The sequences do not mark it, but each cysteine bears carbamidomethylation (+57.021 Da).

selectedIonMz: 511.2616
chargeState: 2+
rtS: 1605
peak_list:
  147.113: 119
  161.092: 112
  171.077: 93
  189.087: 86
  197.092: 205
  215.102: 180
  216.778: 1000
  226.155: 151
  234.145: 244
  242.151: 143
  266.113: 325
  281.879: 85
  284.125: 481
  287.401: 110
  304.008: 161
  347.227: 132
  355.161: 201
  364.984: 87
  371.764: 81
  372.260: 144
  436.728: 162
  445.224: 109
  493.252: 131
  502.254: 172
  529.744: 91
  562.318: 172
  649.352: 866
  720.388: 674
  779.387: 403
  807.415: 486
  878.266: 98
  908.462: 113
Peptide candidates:
* (ac)-ATSASSQLSK - confident, 99%
Molecular formula: C41H72N12O18 | Error: -0.1 ppm | Share of listed intensity explained: 59% | Cleavages seen: 8 of 9 | Source protein: Glutamine synthetase (glula, Q7T2P7) | Position in protein: 2-11 | Organism: Danio rerio | Measured neutral mass: 1020.509 Da | Order not fixed by the main ion series: S6-Q7
Matched peaks: 649.35 -> y(6); 720.39 -> y(7); 807.42 -> y(8); 284.13 -> b(3)-H2O; 234.15 -> y(2); 197.09 -> b(2)-H2O; 355.16 -> b(4)-H2O; 215.10 -> b(2); 502.25 -> precursor-H2O(2+); 562.32 -> y(5); 242.15 -> QL internal; 347.23 -> y(3); 147.11 -> y(1); 908.46 -> y(9); 161.09 -> TS-CO internal; 171.08 -> TS-H2O internal; 189.09 -> TS internal

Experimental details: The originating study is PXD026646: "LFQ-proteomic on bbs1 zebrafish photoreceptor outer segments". Source organism: Danio rerio. The sample was digested using trypsin. MS2 spectra: HCD, acquired on Q Exactive HF.